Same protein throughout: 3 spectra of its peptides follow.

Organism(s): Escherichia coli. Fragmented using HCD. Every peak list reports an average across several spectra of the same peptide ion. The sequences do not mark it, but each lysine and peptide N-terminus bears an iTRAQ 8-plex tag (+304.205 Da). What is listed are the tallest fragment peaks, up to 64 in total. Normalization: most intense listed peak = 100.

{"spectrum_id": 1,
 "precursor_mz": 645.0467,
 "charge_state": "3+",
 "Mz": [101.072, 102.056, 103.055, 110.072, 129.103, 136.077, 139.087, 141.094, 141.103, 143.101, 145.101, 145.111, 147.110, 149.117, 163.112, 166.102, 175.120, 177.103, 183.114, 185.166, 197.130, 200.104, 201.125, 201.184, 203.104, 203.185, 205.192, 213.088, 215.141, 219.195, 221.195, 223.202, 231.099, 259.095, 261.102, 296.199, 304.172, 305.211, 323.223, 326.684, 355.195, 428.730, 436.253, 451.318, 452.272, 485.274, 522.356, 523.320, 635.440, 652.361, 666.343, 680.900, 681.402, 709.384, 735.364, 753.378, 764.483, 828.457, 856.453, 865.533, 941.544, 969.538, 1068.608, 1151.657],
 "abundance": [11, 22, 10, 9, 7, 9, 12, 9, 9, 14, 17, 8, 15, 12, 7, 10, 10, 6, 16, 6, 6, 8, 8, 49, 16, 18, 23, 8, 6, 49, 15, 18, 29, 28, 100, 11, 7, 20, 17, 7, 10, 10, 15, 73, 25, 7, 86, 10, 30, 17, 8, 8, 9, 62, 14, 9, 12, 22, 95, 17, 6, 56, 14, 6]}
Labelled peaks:
  451.318 y1 +K
  522.356 y2 +A
  635.440 y3 +I
  764.483 y4 +E
  865.533 y5 +T
  523.320 b2 +FA
  652.361 b3 +E
  709.384 b4 +G
  856.453 b5 +F
  969.538 b6 +L
  1068.608 b7 +V
  828.457 a5
  941.544 a6
  102.056 immonium E
  305.211 tag ion
Suggested sequence: FAEGFLVTEIAK
Probability correct: 99%

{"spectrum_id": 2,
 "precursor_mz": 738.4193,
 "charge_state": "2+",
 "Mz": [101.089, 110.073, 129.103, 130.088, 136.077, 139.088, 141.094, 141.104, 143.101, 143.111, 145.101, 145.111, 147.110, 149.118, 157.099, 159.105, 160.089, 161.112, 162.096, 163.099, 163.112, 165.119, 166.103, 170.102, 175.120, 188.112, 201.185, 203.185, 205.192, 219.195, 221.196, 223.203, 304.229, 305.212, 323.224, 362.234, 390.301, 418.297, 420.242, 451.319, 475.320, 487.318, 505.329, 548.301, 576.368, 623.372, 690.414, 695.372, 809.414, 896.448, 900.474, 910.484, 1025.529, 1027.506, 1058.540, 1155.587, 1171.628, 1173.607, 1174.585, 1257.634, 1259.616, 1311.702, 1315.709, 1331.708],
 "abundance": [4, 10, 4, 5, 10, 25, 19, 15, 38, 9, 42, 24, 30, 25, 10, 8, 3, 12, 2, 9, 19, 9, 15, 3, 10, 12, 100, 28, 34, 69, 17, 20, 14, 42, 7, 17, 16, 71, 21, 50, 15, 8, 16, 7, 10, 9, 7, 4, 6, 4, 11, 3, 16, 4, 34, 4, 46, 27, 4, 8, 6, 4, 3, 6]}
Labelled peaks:
  451.319 y1 +K
  623.372 y3 +GD
  900.474 y6 +GGY
  1058.540 y8 +SA
  418.297 b1 +I
  505.329 b2 +S
  576.368 b3 +A
  690.414 b5 +GG
  910.484 b7 +YG
  1025.529 b8 +D
  487.318 b2-H2O
  390.301 a1
  136.077 immonium Y
  305.212 tag ion
Suggested sequence: ISAGGYGDK
Probability correct: 99%

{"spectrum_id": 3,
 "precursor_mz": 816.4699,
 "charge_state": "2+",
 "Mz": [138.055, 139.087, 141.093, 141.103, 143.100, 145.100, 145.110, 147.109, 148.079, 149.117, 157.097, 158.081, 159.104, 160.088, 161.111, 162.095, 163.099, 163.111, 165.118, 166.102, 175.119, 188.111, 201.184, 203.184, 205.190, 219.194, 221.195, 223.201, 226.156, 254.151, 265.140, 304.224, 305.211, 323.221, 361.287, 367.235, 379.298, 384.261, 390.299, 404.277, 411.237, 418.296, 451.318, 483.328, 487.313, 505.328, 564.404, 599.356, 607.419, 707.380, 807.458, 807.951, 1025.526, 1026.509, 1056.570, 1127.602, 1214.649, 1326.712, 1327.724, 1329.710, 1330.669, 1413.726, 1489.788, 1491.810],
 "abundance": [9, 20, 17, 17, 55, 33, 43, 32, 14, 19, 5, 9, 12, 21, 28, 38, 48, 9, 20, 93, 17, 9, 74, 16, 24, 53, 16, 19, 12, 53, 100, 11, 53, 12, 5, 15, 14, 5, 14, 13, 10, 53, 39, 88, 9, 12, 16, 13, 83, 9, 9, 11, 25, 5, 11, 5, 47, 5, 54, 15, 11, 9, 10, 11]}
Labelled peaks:
  175.119 y1 +R
  607.419 y2 +K
  1056.570 y7
  1127.602 y8 +A
  1214.649 y9 +S
  418.296 b1 +I
  505.328 b2 +S
  1025.526 b8
  487.313 b2-H2O
  390.299 a1
  807.458 precursor-H2O(2+)
  807.951 precursor-NH3(2+)
  305.211 tag ion
Suggested sequence: ISAGGYGDKR
Probability correct: 99%

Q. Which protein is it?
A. Transcriptional regulatory protein RcsB (rcsB, P0DMC7).

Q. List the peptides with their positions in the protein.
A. ISAGGYGDK (141-149), ISAGGYGDKR (141-150), FAEGFLVTEIAK (162-173).

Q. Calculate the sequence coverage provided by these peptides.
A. The covered part amounts to 22 of 216 residues (10%).